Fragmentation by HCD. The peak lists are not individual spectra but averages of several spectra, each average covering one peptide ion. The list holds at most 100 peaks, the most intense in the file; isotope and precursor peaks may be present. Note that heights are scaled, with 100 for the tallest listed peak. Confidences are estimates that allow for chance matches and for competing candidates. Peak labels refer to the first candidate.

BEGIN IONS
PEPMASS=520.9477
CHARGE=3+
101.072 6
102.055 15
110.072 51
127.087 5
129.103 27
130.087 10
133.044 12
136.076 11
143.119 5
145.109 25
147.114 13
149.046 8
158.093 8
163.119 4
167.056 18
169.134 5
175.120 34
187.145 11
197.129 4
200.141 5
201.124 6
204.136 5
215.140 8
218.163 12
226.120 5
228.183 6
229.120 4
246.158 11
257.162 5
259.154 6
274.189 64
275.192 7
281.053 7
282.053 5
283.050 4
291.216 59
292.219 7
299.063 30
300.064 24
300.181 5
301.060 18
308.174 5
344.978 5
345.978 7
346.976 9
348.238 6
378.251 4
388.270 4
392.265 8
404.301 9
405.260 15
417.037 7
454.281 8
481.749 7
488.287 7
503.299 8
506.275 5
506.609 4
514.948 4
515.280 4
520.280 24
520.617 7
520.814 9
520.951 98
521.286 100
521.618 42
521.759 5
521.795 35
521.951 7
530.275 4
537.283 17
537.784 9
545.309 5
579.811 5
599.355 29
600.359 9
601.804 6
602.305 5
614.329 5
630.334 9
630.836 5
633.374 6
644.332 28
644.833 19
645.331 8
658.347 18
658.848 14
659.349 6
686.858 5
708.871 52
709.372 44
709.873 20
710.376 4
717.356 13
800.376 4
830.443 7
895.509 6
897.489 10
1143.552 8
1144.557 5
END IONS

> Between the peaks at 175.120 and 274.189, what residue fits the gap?
The match is valine (V): gap 99.069, residue mass 99.068.

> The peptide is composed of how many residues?
Peptide length = 12 residues.

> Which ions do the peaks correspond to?
102.06 = Imm-E, 133.04 = Imm-C(cam), 145.11 = whole tag, 158.09 = y1-NH3, 175.12 = y1, 218.16 = a1, 246.16 = b1, 257.16 = y2-NH3, 274.19 = y2, 275.19 = y2 13C, 300.18 = y5++, 454.28 = TRPV internal, 481.75 = b7++, 488.29 = b3, 514.95 = precursor-H2O+++, 515.28 = precursor-H2O+++ 13C, 520.95 = precursor+++, 521.29 = precursor+++ 13C, 521.62 = precursor+++ 13C2, 521.95 = precursor+++ 13C3, 530.28 = b8++, 537.28 = y9++, 537.78 = y9++ 13C, 545.31 = b4, 579.81 = b9++, 599.36 = y5, 600.36 = y5 13C, 601.80 = y10++, 602.31 = y10++ 13C, 644.33 = b10++, 644.83 = b10++ 13C, 645.33 = b10++ 13C2, 658.35 = y11++, 658.85 = y11++ 13C, 659.35 = y11++ 13C2

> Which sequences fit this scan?
(itraq4)-TLEGC(cam)TRPVEVR
Conf.: 99%

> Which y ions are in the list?
y1, y2, y5, y9, y10 and y11.